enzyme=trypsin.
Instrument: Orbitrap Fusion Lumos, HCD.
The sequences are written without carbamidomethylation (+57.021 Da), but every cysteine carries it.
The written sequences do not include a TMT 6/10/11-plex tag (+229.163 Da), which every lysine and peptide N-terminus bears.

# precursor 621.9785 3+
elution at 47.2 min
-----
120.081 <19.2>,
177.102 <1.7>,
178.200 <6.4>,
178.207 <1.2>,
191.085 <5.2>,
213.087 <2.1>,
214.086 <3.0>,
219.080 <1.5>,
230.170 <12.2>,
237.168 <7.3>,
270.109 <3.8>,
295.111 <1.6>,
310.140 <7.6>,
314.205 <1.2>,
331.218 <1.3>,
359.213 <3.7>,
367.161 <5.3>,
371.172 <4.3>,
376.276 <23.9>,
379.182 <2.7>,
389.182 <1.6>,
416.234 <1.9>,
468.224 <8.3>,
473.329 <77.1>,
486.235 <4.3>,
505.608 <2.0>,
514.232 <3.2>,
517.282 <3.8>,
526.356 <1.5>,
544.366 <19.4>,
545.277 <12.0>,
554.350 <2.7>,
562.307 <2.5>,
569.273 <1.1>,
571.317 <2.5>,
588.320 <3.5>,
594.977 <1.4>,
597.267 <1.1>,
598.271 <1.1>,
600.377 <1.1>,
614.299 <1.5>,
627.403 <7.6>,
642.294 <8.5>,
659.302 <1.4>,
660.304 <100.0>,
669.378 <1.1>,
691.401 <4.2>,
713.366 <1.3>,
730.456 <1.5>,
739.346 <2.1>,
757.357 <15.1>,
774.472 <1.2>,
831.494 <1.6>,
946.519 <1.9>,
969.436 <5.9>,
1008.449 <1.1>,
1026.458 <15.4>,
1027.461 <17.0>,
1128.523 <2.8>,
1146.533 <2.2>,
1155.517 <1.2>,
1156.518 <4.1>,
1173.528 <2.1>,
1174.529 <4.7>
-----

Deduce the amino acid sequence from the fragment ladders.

Neutral mass 1862.914 Da (precursor m/z 621.9785, 3+).

y series, C-terminal residue first, counted from water plus a proton (19.018):
y1 376.276: +357.258 = K(+229.16)
y2 473.329: +97.053 = P
y3 544.366: +71.037 = A
y4 691.401: +147.035 = M(+15.99)
Last y ion to MH+: 1172.52 = residues left unassigned

b ladder from the N-terminus, baseline proton = 1.007:
b1 359.213: +358.206 = E with the terminal +229.16
b2 416.234: +57.021 = G
b3 545.277: +129.043 = E
b4 660.304: +115.027 = D
b5 757.357: +97.053 = P
b7 969.436: +212.079 = a gap that may be D + P (this step gives no order)
b8 1026.458: +57.022 = G
b9 1173.528: +147.070 = F

What the steps support is EGEDP{212.079}GFM[Oxidation]APK; they leave the rest open.

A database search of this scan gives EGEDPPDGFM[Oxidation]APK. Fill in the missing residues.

212.079 Da is PD, whose residues add up to 212.080.
Calculated mass 1862.913 Da; observed 1862.914 Da.

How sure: firm, 99%
Assignments: 376.276: y(1) | 473.329: y(2) | 237.168: y(2)^2+ | 544.366: y(3) | 691.401: y(4) | 359.213: b(1) | 416.234: b(2) | 545.277: b(3) | 660.304: b(4) | 757.357: b(5) | 969.436: b(7) | 1026.458: b(8) | 1173.528: b(9) | 526.356: y(3)-18 | 627.403: y(4)-64 | 774.472: y(5)-64 | 831.494: y(6)-64 | 946.519: y(7)-64 | 642.294: b(4)-18 | 739.346: b(5)-18 | 1008.449: b(8)-18 | 1155.517: b(9)-18 | 331.218: a(1) | 517.282: a(3) | 191.085: internal M[Oxidation]A-28 | 213.087: internal DP | 219.080: internal M[Oxidation]A | 270.109: internal PDG | 295.111: internal FM[Oxidation] | 310.140: internal DPP | 367.161: internal PPDG | 514.232: internal PPDGF | 120.081: F immonium | 230.170: cleaved tag | 1027.461: b(8) iso1